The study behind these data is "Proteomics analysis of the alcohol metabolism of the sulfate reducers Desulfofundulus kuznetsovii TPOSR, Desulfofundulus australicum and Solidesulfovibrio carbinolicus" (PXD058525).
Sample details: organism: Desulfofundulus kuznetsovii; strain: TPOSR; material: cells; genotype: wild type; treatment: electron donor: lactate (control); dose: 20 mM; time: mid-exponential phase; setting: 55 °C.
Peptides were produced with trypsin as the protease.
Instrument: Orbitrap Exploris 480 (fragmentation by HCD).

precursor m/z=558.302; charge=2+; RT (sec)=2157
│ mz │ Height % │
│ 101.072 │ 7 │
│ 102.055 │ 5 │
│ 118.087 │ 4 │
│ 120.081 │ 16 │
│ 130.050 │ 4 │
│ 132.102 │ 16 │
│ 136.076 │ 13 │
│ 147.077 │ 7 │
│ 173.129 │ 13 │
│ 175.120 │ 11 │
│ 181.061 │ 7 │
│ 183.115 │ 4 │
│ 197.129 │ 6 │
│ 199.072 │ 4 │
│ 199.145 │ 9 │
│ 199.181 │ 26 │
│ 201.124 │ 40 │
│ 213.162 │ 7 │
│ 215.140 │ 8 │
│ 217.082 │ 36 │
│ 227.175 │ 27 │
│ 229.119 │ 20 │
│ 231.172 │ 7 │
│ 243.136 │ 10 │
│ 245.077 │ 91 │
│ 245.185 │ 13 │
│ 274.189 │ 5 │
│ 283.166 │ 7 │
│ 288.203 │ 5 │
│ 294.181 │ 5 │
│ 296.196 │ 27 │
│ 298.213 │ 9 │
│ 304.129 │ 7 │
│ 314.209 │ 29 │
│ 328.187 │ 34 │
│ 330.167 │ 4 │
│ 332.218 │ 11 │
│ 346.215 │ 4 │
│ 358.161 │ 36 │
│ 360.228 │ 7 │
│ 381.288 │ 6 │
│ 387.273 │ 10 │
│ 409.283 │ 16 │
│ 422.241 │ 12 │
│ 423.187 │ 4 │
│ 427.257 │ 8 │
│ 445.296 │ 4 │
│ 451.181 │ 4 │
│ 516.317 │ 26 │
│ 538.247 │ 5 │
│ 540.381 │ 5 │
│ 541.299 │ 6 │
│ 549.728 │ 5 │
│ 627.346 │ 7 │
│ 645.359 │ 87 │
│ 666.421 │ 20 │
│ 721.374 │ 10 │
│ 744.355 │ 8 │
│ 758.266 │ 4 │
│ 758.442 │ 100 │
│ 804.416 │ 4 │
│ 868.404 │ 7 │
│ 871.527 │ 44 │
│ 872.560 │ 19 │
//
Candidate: DELLEELVR
Confidence in the match: near certain, 99%
Modified residues: none | Calculated mass: 1114.5870 Da | Explained intensity: 54% | Residues the ladder does not order: D1-E2
Matched peaks:
102.055	imm(E)
175.120	y1
199.181	int. LL-28
213.162	int. LV
215.140	int. EL-28
217.082	a2
227.175	int. LL
243.136	int. EL
245.077	b2
274.189	y2
330.167	a3
358.161	b3
387.273	y3
427.257	y7-18^2
516.317	y4
627.346	y5-18
645.359	y5
758.442	y6
871.527	y7